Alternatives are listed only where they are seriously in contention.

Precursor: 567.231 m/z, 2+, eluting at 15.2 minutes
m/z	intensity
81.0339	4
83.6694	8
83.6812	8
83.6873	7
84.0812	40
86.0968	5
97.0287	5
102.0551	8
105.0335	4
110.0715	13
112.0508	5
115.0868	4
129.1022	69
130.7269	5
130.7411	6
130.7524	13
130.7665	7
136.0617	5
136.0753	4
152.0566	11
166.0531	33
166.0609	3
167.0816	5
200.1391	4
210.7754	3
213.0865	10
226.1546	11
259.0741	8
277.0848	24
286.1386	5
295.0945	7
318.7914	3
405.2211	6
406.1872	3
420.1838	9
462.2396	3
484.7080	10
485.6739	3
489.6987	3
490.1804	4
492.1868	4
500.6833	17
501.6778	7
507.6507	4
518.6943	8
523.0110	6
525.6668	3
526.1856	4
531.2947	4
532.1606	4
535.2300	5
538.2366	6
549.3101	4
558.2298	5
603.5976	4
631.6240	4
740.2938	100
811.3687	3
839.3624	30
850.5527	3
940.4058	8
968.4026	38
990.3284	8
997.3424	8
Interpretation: HREDSDVEM[Oxidation], very high
Monoisotopic mass: 1132.4455 Da | Protein: DNA mismatch repair protein Mlh1 (MLH1, P40692) | Location: 473-481 | Protein's organism: Homo sapiens | Precursor neutral mass: 1132.447 Da | Residues the ladder does not order: H1-D4, S5-D6
Peaks accounted for:
imm. E 102.0551
imm. H 110.0715
y1 166.0531
y2-H2O 277.0848
y2 295.0945
b3-NH3 406.1872
b7^2+ 420.1838
b8^2+ 484.7080
y8-H2O^2+ 489.6987
y8-NH3^2+ 490.1804
precursor-CH4SO^2+ 535.2300
b4 538.2366
precursor-H2O^2+ 558.2298
b6 740.2938
a7 811.3687
b7 839.3624
a8 940.4058
b8 968.4026

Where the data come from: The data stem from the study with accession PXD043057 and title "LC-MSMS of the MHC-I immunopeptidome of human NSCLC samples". The sample comes from Homo sapiens. Experimental condition: material: lung tumor tissue; clinical group: non-small cell lung carcinoma; extract: MHC class I immunoprecipitation (W6/32), eluted peptides. Keep in mind that nobody digested this sample with a protease before measuring it. Mass spectrometer used: orbitrap.